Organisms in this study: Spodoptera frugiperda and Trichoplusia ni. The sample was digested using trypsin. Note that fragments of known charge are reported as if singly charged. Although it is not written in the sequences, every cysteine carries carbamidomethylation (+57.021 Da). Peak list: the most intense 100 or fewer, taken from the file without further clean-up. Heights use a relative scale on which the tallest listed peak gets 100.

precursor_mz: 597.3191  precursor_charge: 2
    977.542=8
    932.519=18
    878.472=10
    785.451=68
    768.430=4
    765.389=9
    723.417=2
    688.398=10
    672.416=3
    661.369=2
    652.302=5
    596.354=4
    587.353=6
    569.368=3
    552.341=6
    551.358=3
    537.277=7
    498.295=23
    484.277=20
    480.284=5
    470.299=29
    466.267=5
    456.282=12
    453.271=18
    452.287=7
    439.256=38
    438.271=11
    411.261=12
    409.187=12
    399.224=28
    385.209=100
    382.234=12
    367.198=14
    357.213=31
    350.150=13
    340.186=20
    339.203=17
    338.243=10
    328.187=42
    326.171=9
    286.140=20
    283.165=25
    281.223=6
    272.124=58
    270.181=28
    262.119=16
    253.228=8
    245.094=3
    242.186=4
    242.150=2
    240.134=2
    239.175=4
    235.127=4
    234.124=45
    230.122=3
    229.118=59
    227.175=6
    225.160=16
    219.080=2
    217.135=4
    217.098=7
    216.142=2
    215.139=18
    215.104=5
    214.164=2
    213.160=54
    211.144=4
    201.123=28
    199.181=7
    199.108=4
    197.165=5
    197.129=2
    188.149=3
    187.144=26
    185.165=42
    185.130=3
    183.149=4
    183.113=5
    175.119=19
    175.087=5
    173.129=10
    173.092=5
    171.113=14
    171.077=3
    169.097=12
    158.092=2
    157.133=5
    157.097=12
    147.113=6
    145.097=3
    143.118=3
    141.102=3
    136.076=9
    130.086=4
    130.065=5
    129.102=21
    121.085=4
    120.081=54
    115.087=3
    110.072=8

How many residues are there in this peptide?
The peptide has 10 residues.

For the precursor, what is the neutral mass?
Mass (neutral) 1192.624 Da, computed as (m/z − 1.00728) × 2.

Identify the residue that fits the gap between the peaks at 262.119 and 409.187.
Gap: 147.068 | Match: phenylalanine (F) | Residue mass: 147.068

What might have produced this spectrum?
NFFPTGEILR, probability 98%

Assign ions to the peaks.
- 120.08: immonium F
- 121.09: immonium F M+1
- 158.09: y1-NH3+
- 175.12: y1+
- 234.12: a2+
- 235.13: a2+ M+1
- 245.09: b2-NH3+
- 262.12: b2+
- 409.19: b3+
- 587.35: y5+
- 688.40: y6+
- 768.43: y7-NH3+
- 785.45: y7+
- 932.52: y8+

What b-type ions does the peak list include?
b2 and b3.

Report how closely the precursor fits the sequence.
The calculated m/z comes out at 597.3193, for an error of -0.3 ppm.

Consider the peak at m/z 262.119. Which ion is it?
The peak at m/z 262.119 comes from b2+, that is, the first 2 residues (NF), charge 1+.